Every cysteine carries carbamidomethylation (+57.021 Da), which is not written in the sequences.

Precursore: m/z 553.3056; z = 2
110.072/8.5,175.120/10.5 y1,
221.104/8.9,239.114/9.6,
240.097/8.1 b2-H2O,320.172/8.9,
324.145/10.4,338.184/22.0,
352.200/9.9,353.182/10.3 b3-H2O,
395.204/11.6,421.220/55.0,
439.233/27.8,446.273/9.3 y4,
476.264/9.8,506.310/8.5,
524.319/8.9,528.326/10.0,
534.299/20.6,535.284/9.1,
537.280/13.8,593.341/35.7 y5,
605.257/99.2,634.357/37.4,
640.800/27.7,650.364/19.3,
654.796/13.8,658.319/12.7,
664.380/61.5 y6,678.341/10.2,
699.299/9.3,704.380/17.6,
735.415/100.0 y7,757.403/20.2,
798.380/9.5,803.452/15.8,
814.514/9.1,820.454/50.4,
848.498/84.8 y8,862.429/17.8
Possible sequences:
#1 EQLAAFASLR (99%)
Molecular formula: C49H80N14O15 | Cleavages seen: 6 of 9 | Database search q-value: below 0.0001 | Organism: Toxoplasma gondii

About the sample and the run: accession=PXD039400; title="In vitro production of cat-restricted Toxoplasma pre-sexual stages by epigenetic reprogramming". The study's record names Homo sapiens and Toxoplasma gondii RH. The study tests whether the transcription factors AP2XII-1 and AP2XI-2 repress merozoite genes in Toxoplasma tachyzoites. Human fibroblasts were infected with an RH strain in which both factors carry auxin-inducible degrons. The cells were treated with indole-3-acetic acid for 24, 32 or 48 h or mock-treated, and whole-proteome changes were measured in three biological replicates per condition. The sample: strain: RH AP2XII-1 mAID / AP2XI-2 mAID; material: infected human foreskin fibroblast cells; genotype: AP2XII-1 and AP2XI-2 conditional double knockdown (auxin-inducible degron); treatment: indole-3-acetic acid (AP2 depletion); time: 48 h; medium: DMEM with 10% fetal bovine serum. Digestion: trypsin. The instrument used was Q Exactive HF.